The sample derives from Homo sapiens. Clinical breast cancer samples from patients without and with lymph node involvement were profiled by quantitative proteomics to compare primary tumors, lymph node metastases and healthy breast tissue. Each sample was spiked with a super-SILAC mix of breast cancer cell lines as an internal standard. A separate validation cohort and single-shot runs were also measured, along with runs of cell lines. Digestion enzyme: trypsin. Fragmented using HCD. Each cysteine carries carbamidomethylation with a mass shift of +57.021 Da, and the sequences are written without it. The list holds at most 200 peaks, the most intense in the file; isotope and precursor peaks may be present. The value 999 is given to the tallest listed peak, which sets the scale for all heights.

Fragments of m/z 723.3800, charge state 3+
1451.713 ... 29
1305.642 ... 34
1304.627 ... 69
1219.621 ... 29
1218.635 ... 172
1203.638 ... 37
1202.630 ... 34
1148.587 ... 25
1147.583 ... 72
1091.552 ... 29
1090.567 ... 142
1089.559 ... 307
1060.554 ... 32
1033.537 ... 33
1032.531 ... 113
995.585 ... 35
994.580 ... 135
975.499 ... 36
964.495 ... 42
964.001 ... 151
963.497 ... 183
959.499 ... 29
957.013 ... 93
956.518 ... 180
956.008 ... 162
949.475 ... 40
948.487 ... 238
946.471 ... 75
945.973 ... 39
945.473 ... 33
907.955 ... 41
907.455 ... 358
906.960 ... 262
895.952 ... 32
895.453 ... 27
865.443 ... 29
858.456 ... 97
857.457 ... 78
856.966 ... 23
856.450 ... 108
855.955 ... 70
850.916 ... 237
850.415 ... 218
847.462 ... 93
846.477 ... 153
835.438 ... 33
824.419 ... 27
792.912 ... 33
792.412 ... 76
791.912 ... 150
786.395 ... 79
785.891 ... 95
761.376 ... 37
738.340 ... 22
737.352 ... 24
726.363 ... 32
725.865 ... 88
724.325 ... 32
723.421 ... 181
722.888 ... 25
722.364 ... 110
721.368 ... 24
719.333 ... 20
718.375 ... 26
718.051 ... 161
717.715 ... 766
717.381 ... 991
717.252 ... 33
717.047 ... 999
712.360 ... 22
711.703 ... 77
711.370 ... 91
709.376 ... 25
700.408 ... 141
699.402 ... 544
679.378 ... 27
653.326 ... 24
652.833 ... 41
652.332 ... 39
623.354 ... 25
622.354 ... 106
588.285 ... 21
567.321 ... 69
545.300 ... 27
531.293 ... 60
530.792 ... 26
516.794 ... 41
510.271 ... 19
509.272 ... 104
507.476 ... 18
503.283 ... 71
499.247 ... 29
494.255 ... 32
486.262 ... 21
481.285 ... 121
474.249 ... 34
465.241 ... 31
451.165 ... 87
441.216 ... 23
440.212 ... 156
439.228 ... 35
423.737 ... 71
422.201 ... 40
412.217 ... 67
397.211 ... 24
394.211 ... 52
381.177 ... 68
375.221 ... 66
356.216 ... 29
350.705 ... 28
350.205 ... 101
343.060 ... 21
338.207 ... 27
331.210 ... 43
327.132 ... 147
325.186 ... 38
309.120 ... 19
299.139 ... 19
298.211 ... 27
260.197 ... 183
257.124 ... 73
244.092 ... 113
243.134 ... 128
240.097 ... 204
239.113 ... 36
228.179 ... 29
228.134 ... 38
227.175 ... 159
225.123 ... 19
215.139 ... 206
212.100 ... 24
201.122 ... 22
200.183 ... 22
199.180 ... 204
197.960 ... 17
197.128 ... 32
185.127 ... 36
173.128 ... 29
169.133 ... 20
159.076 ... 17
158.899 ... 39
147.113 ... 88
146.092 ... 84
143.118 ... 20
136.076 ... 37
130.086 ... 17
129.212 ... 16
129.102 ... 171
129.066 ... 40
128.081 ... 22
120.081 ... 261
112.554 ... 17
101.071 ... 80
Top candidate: QQSIKPGPELGGEFPVQDLK at M+1
Confidence: high
Mods: none
Molecular formula: C97H155N25O31
Neutral mass: 2167.118 Da (M+1 peak)
Order taken from the database: S3-I4, P6-E9, P15-V16
Explained peaks: y1 = 147.113, y2 = 260.197, y3 = 375.221, y4 = 503.283, y6 = 699.402, y6 2+ = 350.205, y7 = 846.477, y7 2+ = 423.737, y8 = 975.499, y9 = 1032.531, y10 = 1089.559, y11 = 1202.630, y15 2+ = 791.912, y16 2+ = 855.955, y18 2+ = 956.008, b2 = 257.124, y1-H2O = 129.102, y1-NH3 = 130.086, y4-NH3 = 486.262, b2-H2O = 239.113, b2-NH3 = 240.097, b3-NH3 = 327.132, b4-H2O = 439.228, b4-NH3 = 440.212, b5-H2O = 567.321, b9-NH3 = 948.487, b9-H2O 2+ = 474.249, b10-H2O 2+ = 530.792, b10-NH3 2+ = 531.293, b13-NH3 = 1304.627, b13-H2O 2+ = 652.332, b13-NH3 2+ = 652.833, b14-NH3 = 1451.713, b14-H2O 2+ = 725.865, b16-NH3 2+ = 824.419, b18-H2O 2+ = 945.473, a1 = 101.071, p-H2O 3+ = 717.047, internal PV-CO = 169.133, internal SI-CO = 173.128, internal PV = 197.128, internal SI = 201.122, internal EL-CO = 215.139, internal EL-H2O = 225.123, internal VQ = 228.134, internal EL = 243.134, internal QD = 244.092, internal PVQ = 325.186, internal PGPE = 381.177, imm. F = 120.081, y6 2+ isotope = 350.705, b4-NH3 isotope = 441.216, y6 isotope = 700.408, p-H2O 3+ isotope = 717.381, p-H2O 3+ 2nd isotope = 717.715, p-H2O 3+ 3rd isotope = 718.051, b14-H2O 2+ isotope = 726.363, y15 2+ isotope = 792.412, y15 2+ 2nd isotope = 792.912, y16 2+ isotope = 856.450, b18-H2O 2+ isotope = 945.973, b18-H2O 2+ 2nd isotope = 946.471, y18 2+ isotope = 956.518, y18 2+ 2nd isotope = 957.013, y9 isotope = 1033.537, y10 isotope = 1090.567, y11 isotope = 1203.638